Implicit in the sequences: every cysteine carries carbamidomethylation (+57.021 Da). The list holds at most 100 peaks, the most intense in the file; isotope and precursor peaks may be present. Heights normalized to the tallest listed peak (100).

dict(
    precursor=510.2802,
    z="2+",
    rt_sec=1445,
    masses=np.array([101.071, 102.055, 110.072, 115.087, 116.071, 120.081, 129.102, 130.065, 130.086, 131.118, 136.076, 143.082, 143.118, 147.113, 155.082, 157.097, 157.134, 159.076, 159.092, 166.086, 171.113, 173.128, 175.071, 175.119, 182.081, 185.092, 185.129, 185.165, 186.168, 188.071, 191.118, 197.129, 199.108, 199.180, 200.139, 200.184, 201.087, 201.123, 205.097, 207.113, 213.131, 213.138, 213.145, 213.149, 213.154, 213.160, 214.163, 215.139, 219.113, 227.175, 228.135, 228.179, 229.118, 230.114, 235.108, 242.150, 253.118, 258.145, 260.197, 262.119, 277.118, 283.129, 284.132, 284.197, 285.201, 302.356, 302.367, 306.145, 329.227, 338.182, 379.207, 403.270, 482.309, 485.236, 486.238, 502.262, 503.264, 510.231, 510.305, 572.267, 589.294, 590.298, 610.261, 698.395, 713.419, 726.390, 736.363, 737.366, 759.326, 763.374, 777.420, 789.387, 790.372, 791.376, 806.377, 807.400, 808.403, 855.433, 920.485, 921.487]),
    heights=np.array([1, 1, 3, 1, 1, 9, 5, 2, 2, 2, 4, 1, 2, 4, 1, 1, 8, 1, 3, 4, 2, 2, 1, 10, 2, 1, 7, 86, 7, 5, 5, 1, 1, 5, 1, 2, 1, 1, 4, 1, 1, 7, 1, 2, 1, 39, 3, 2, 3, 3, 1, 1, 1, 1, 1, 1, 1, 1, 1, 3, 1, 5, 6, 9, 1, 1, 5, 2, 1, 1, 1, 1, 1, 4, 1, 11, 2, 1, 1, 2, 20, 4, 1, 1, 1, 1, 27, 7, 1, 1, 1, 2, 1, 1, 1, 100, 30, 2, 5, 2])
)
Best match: VIAFSPTER (99%)
PTMs: none
Theoretical neutral mass: 1018.5447 Da
Intensity explained: 78%
Bond coverage: 6 of 8
Fragment ions: 102.055 E immonium; 120.081 F immonium; 157.097 internal-SP-CO; 157.134 internal-IA-CO; 171.113 internal-PT-CO; 175.119 y1; 185.092 internal-SP; 185.129 internal-IA; 185.165 a2; 186.168 a2 M+1; 191.118 internal-AF-CO; 199.108 internal-PT; 207.113 internal-FS-CO; 213.160 b2; 214.163 b2 M+1; 219.113 internal-AF; 235.108 internal-FS; 284.197 b3; 285.201 b3 M+1; 306.145 internal-AFS; 485.236 y4-NH3; 486.238 y4-NH3 M+1; 502.262 y4; 503.264 y4 M+1; 572.267 y5-NH3; 589.294 y5; 590.298 y5 M+1; 736.363 y6; 737.366 y6 M+1; 789.387 y7-H2O; 790.372 y7-NH3; 791.376 y7-NH3 M+1; 807.400 y7; 808.403 y7 M+1; 920.485 y8; 921.487 y8 M+1

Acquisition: Sample origin: Legionella pneumophila. Proteins were digested with trypsin. Instrument and fragmentation method: Q Exactive, HCD.